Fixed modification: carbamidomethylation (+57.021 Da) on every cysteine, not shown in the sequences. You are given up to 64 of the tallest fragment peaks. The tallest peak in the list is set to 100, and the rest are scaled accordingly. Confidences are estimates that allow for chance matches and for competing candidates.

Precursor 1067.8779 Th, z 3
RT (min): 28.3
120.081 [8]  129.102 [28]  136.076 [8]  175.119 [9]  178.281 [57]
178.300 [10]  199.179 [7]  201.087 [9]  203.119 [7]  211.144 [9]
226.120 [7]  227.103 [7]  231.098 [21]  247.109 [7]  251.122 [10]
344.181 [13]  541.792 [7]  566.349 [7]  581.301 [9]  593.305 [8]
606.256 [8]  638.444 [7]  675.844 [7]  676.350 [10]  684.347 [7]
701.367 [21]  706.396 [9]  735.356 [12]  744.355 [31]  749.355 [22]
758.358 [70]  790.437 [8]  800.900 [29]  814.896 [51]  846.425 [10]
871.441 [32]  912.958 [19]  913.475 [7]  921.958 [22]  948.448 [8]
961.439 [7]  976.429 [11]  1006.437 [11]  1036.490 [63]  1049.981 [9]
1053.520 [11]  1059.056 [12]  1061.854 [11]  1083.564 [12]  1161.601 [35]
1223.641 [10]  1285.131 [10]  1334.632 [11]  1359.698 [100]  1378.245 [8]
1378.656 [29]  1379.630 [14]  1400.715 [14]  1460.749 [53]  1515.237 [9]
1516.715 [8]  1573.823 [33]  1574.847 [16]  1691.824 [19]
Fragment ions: 1359.698 = y13 | 758.358 = b13^2+ | 1036.490 = b8 | 1460.749 = y14 | 814.896 = b14^2+ | 1161.601 = y11 | 1573.823 = y15 | 871.441 = b15^2+ | 1378.656 = b12 | 749.355 = b13-H2O^2+ | 921.958 = b16^2+ | 701.367 = y7 | 912.958 = b16-H2O^2+ | 1083.564 = y21^2+ | 1061.854 = prec-H2O^3+ | 251.122 = a2 | 581.301 = y11^2+ | 175.119 = y1 | 211.144 = internal LP | 593.305 = internal PTGSHL | 136.076 = imm(Y) | 120.081 = imm(F) | 227.103 = internal PE | 684.347 = y7-NH3 | 226.120 = internal AGP
Top hit: FMPERFLDPTGSHLITPTPSYLPFGAGPR
Chance of being right: 90%
Modified residues: none
Chemical formula: C149H221N37O40S
Calculated mass: 3200.6117 Da
Matched intensity: 57%
Bonds covered: 9 of 28
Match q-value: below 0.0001
Source protein: Steroid 17-alpha-hydroxylase/17,20 lyase (Cyp17a1, P27786)
Protein's organism: Mus musculus
Precursor neutral mass: 3200.612 Da
Order not shown by the fragments: F1-D8, P9-S12, P17-T18, P19-L22, P23-P28

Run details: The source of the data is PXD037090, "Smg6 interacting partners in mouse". organism=Mus musculus. Conditions of this sample: material: chromatoid body from testis; genotype: Smg6 germ-cell conditional knockout (Ngn3-Cre); extract: DDX4 immunoprecipitation (chromatoid body isolation). Peptides were produced with trypsin as the protease. For these measurements the instrument was LTQ Orbitrap Elite and fragmentation was done by HCD.